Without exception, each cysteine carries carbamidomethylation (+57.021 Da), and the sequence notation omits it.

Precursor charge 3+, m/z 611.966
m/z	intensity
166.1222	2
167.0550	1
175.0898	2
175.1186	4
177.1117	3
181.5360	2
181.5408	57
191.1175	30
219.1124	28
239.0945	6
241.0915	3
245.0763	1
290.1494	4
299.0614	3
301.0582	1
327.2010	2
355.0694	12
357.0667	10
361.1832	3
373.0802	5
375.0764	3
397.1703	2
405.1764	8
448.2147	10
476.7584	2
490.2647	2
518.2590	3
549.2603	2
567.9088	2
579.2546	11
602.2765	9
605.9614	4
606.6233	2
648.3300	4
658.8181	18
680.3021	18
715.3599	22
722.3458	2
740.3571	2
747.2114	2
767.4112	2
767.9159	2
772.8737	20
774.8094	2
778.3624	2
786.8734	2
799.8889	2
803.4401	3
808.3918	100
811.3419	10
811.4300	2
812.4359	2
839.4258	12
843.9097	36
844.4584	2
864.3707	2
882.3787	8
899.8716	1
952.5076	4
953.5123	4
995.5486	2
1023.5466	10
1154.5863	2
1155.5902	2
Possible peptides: unassigned

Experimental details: The biological source of the sample is Homo sapiens. Sample conditions: treatment: in situ SDA crosslinking with UV; fraction: SEC fraction 6. Digestion: trypsin. Instrument = Orbitrap Eclipse.